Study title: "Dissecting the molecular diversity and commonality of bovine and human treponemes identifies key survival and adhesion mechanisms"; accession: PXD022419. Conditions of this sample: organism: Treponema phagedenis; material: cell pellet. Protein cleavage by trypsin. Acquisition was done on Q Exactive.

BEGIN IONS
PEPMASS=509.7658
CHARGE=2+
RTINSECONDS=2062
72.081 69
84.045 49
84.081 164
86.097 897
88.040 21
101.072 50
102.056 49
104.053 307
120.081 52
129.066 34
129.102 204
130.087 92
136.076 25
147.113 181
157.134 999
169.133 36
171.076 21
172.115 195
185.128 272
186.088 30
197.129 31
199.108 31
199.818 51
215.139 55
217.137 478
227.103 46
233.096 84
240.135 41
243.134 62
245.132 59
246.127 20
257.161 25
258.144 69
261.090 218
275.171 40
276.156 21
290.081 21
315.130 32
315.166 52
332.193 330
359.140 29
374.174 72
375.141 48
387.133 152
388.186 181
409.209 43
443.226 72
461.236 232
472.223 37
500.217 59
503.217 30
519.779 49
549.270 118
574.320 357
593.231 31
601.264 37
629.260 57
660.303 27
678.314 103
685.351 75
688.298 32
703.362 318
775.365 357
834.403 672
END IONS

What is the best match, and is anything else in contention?
AIMEIEGQK, very strong, 99%

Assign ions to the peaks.
84.05 -> immonium E-18; 84.08 -> immonium K-17; 86.10 -> immonium L/I; 101.07 -> immonium Q; 102.06 -> immonium E; 104.05 -> immonium M; 129.10 -> y1-18; 130.09 -> y1-17; 147.11 -> y1; 157.13 -> a2; 185.13 -> b2; 186.09 -> internal GQ; 215.14 -> internal EI-28; 217.14 -> internal IM-28; 233.10 -> internal ME-28; 243.13 -> internal EI; 245.13 -> internal IM; 257.16 -> y2-18; 258.14 -> y2-17; 261.09 -> internal ME; 275.17 -> y2; 315.13 -> internal EGQ; 315.17 -> y3-17; 332.19 -> y3; 374.17 -> internal IME; 443.23 -> y4-18; 461.24 -> y4; 503.22 -> internal MEIE; 574.32 -> y5; 685.35 -> y6-18; 703.36 -> y6; 834.40 -> y7

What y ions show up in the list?
y1, y2, y3, y4, y5, y6 and y7.

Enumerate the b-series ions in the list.
b2.

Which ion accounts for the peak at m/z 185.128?
Ion b2 is the peak at m/z 185.128: the first 2 residues (AI), charge 1+.